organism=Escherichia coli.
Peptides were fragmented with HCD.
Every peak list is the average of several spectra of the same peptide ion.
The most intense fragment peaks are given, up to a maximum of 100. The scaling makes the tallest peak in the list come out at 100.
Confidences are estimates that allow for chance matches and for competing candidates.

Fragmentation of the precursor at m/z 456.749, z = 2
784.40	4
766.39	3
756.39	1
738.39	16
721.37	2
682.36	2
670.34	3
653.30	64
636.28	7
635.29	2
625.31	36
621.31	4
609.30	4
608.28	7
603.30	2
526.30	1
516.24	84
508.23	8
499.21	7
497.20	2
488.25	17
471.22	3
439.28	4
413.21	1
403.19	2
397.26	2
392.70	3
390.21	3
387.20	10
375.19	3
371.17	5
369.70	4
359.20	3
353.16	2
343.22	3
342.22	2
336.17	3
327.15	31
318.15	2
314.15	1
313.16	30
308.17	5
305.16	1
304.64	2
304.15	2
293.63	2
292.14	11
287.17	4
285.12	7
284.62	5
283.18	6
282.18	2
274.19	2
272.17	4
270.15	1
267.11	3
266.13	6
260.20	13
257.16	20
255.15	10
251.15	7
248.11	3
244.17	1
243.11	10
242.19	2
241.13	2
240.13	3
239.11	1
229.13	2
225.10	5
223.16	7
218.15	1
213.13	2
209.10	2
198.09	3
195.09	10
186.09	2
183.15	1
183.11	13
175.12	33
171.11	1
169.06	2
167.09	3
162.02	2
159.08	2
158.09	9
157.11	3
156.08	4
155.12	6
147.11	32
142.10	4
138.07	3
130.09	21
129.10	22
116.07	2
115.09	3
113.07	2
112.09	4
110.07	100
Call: RTEEHIK [very high]
Mods: none | Cleavages seen: 5 of 6 | From protein: 1-deoxy-D-xylulose-5-phosphate synthase (dxs, P77488) | Species: Escherichia coli | Order not fixed by the main ion series: T2-E3
Peak assignments: y1 = 147.11, y2 = 260.20, y3 = 397.26, y4 = 526.30, y6 = 756.39, b3 = 387.20, b4 = 516.24, b5 = 653.30, b5^2 = 327.15, b6 = 766.39, y1-18 = 129.10, y1-17 = 130.09, y2-18 = 242.19, b2-17 = 241.13, b4-17 = 499.21, b5-18 = 635.29, b5-17 = 636.28, b5-18^2 = 318.15, a3 = 359.20, a4 = 488.25, a5 = 625.31, a6 = 738.39, internal-HI-28 = 223.16, internal-EH-28 = 239.11, internal-HI = 251.15, internal-EH = 267.11, internal-TEEH = 497.20, immonium H = 110.07, immonium R-17 = 112.09